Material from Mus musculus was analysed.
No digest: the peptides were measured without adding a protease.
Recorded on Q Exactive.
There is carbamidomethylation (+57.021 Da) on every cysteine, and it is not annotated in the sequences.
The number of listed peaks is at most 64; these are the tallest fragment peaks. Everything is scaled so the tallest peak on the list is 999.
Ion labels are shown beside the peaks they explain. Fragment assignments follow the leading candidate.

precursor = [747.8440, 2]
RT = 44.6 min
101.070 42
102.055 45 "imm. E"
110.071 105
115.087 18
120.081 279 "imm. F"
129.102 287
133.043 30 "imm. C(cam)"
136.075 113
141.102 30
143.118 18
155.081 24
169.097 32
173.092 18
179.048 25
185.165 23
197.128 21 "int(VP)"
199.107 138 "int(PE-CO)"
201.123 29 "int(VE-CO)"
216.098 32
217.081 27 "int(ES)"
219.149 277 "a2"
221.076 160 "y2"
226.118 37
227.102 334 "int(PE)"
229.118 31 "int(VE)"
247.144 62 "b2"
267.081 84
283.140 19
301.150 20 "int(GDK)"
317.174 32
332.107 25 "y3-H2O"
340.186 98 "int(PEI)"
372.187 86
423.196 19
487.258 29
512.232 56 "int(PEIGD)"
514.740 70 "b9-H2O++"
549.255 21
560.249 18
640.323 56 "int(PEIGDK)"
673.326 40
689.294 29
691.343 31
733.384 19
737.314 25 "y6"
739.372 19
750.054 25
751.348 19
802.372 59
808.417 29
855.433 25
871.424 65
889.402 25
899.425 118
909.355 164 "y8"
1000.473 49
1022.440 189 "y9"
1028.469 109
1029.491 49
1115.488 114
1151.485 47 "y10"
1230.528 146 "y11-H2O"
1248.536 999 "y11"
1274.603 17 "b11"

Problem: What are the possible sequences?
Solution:
#1 FVPEIGDKCVESD (0.99)

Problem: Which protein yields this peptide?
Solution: Odorant-binding protein 2a (Obp2a, Q8K1H9), residues 164 to 176.

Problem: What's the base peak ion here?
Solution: Peak m/z 1248.536 -> y11: the last 11 residues (PEIGDKCVESD), charge 1+.